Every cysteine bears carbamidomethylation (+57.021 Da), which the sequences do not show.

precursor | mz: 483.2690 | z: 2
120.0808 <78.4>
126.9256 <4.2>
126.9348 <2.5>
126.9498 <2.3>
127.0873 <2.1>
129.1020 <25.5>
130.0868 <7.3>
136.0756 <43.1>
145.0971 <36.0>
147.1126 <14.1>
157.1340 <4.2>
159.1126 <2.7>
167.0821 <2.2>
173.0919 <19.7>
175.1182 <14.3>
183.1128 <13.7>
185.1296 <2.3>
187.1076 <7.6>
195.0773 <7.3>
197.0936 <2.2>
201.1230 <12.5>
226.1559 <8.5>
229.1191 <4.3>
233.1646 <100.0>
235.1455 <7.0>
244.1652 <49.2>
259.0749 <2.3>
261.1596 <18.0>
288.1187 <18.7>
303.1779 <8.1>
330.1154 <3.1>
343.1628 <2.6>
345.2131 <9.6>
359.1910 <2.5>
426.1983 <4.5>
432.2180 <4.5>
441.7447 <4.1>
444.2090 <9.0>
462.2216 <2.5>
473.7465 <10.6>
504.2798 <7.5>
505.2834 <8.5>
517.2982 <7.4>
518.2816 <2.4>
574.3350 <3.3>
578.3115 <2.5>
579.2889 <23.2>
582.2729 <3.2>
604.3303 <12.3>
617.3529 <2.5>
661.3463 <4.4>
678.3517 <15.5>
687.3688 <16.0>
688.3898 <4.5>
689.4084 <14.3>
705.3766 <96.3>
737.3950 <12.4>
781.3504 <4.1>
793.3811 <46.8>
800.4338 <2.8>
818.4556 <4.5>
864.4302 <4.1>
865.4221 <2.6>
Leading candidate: FITSTATPK (confidence 0.99)
Modified residues: none | Monoisotopic mass: 964.5229 Da | Matched intensity: 58% | Neutral mass: 964.523 Da | Order not fixed by the main ion series: T5-A6
Fragment annotation:
120.0808 <78.4> F immonium
126.9256 <4.2> ?
126.9348 <2.5> ?
126.9498 <2.3> ?
127.0873 <2.1> ?
129.1020 <25.5> y1-H2O
130.0868 <7.3> y1-NH3
136.0756 <43.1> ?
145.0971 <36.0> TA-CO internal
147.1126 <14.1> y1
157.1340 <4.2> ?
159.1126 <2.7> ?
167.0821 <2.2> ?
173.0919 <19.7> TA internal
175.1182 <14.3> ?
183.1128 <13.7> ?
185.1296 <2.3> ?
187.1076 <7.6> ?
195.0773 <7.3> ?
197.0936 <2.2> ?
201.1230 <12.5> ?
226.1559 <8.5> y2-H2O
229.1191 <4.3> ?
233.1646 <100.0> a2
235.1455 <7.0> ?
244.1652 <49.2> y2
259.0749 <2.3> ?
261.1596 <18.0> b2
288.1187 <18.7> ?
303.1779 <8.1> ?
330.1154 <3.1> ?
343.1628 <2.6> ?
345.2131 <9.6> y3
359.1910 <2.5> ?
426.1983 <4.5> ?
432.2180 <4.5> ?
441.7447 <4.1> ?
444.2090 <9.0> ?
462.2216 <2.5> ?
473.7465 <10.6> ?
504.2798 <7.5> ?
505.2834 <8.5> ?
517.2982 <7.4> y5
518.2816 <2.4> ?
574.3350 <3.3> ?
578.3115 <2.5> ?
579.2889 <23.2> ?
582.2729 <3.2> ?
604.3303 <12.3> y6
617.3529 <2.5> ?
661.3463 <4.4> ?
678.3517 <15.5> ?
687.3688 <16.0> y7-H2O
688.3898 <4.5> ?
689.4084 <14.3> ?
705.3766 <96.3> y7
737.3950 <12.4> ?
781.3504 <4.1> ?
793.3811 <46.8> ?
800.4338 <2.8> ?
818.4556 <4.5> y8
864.4302 <4.1> ?
865.4221 <2.6> ?

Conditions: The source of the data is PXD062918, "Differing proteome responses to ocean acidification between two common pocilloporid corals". Sample species: Stylophora pistillata. The sample: material: whole body tissue; treatment: seawater pCO2 ~940 ppm; time: 62 days; medium: seawater at 28 C; method: Q Exactive HF, label-free. The protease used was trypsin. Fragmentation | HCD.